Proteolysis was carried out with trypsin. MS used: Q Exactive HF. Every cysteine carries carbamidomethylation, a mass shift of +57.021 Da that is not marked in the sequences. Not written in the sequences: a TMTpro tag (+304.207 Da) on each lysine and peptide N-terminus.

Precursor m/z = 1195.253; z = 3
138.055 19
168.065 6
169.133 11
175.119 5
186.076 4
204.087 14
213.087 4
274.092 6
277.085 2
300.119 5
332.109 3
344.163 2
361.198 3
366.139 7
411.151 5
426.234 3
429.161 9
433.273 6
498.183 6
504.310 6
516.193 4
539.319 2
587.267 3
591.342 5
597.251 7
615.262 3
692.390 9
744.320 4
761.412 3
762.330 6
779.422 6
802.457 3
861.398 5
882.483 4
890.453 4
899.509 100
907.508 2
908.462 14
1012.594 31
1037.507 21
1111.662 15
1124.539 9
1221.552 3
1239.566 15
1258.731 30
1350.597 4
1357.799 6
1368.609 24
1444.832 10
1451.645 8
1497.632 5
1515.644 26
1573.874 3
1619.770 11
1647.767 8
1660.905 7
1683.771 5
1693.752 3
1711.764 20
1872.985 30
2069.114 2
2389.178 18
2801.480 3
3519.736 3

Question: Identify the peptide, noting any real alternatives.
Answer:
- QASTSEESDEM[Oxidation]PVPDSESVFVIPGSALLWR, 0.99

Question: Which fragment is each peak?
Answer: [(899.509, "y8"), (1012.594, "y9"), (1872.985, "y17"), (1258.731, "y11"), (1515.644, "b11"), (1368.609, "b10"), (1037.507, "b7"), (1711.764, "b13"), (1239.566, "b9"), (1111.662, "y10"), (908.462, "b6"), (1444.832, "y13"), (1124.539, "b8"), (692.390, "b4"), (429.161, "int PDSE"), (1647.767, "b13-CH4SO"), (1451.645, "b11-CH4SO"), (1660.905, "y15"), (433.273, "b1"), (779.422, "b5"), (504.310, "b2"), (1357.799, "y12"), (1497.632, "b11-H2O"), (591.342, "b3"), (300.119, "int PDS"), (175.119, "y1"), (1683.771, "a13"), (516.193, "int PDSES"), (213.087, "int PD"), (882.483, "y8-NH3"), (1350.597, "b10-H2O"), (890.453, "b6-H2O"), (615.262, "int PDSESV"), (1573.874, "y14"), (1221.552, "b9-H2O"), (332.109, "int ESD"), (361.198, "y2"), (761.412, "b5-H2O"), (426.234, "int PGSAL"), (802.457, "y7"), (1693.752, "b13-H2O"), (2069.114, "y19"), (344.163, "int M[Oxidation]PV"), (539.319, "int PGSALL"), (277.085, "int EM[Oxidation]")]

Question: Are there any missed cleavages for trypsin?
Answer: No missed cleavages.

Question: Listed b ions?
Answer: b1, b2, b3, b4, b5, b6, b7, b8, b9, b10, b11 and b13.

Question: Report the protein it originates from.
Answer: Oxysterol-binding protein-related protein 1 (Osbpl1a, Q8K4M9), residues 806 to 835.